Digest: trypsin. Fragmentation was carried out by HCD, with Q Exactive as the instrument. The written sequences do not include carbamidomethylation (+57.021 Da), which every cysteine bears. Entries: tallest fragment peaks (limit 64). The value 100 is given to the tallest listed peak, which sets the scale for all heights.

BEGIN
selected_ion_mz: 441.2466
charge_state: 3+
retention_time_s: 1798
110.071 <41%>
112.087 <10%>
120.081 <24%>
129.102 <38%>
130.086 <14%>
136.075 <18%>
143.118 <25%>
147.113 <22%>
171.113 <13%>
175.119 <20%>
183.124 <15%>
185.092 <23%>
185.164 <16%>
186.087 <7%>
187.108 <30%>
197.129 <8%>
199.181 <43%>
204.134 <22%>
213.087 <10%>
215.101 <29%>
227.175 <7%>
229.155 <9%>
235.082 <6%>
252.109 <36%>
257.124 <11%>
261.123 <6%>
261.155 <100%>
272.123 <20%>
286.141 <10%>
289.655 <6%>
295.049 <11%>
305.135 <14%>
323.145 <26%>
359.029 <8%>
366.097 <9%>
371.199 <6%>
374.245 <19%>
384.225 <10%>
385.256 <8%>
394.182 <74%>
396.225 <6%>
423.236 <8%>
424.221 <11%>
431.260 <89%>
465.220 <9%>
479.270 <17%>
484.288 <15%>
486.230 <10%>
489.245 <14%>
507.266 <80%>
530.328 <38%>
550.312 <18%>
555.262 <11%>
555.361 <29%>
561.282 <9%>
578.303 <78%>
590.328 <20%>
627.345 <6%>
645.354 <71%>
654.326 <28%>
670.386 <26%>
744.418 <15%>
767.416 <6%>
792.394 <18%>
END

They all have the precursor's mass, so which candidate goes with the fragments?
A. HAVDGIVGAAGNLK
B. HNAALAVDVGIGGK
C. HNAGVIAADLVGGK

B
For the b and y ions, the match counts are 3 for A, 14 for B and 5 for C.

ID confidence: 0.99
Annotated peaks: {"147.113": "y1", "204.134": "y2", "261.155": "y3", "431.260": "y5", "530.328": "y6", "645.354": "y7", "744.418": "y8", "252.109": "b2", "323.145": "b3", "394.182": "b4", "507.266": "b5", "578.303": "b6", "289.655": "b6 2+", "792.394": "b8", "129.102": "y1-H2O", "130.086": "y1-NH3", "187.108": "y2-NH3", "627.345": "y7-H2O", "235.082": "b2-NH3", "305.135": "b3-H2O", "561.282": "b6-NH3", "479.270": "a5", "143.118": "int(AV-CO)", "171.113": "int(AV)", "186.087": "int(NA)", "215.101": "int(VD)", "257.124": "int(NAA)", "272.123": "int(DVG)", "286.141": "int(AVD)", "110.071": "imm(H)"}